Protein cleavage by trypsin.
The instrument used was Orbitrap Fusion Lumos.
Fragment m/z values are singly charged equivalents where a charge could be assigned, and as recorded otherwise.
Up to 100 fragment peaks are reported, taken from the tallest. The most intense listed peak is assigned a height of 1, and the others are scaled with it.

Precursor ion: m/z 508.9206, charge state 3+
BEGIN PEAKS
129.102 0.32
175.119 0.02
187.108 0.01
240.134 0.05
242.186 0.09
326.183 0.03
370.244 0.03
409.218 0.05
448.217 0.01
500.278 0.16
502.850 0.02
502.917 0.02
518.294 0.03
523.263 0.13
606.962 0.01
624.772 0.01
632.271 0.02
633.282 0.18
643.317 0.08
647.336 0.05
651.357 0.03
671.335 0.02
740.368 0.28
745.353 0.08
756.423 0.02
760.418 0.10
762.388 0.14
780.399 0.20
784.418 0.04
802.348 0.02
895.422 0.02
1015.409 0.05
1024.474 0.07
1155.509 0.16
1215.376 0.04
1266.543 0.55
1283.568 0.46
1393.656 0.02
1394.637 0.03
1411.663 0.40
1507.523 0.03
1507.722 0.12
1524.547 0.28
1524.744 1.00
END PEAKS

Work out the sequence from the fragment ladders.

Taking the precursor at m/z 508.9206 with its charge of 3+, we get a neutral mass of 1523.740 Da.

y-ion ladder, read starting at the C-terminus, from H2O plus a proton (19.018):
y1 175.119: +156.101 = R
y3 409.218: +234.099 = a gap that may be A + Y, or F + S, or H + P (this step gives no order)
y4 523.263: +114.045 = N
y5 651.357: +128.094 = K
y6 780.399: +129.042 = E
y7 895.422: +115.023 = D
y8 1024.474: +129.052 = E
y9 1155.509: +131.035 = M
y10 1283.568: +128.059 = Q
y11 1411.663: +128.095 = K
From the last y ion up to MH+: 113.08 = L/I

b ladder, starting at 1.007 for a proton, read from the N-terminus:
b2 242.186: +241.179 = a gap that may be K + L/I (this step gives no order)
b3 370.244: +128.058 = Q
b ion 745.353: +375.109 = residues left unassigned

From these steps alone: LKQMEDEKN{234.099}R. L = Leu or Ile.

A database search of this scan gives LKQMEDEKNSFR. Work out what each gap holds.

234.099: SF, 234.100 by calculation
Peptide mass: 1523.740 Da (calculated).

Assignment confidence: high
Annotated peaks:
  1524.744 prec
  1266.543 y10-NH3
  1283.568 y10
  1411.663 y11
  780.399 y6
  633.282 y10-H2O++
  1155.509 y9
  762.388 y6-H2O
  523.263 y4
  242.186 b2
  745.353 b6
  1024.474 y8
  409.218 y3
  1394.637 y11-NH3
  326.183 y5++
  651.357 y5
  370.244 b3
  502.917 prec-H2O+++
  895.422 y7
  1393.656 y11-H2O
  175.119 y1
  448.217 y7++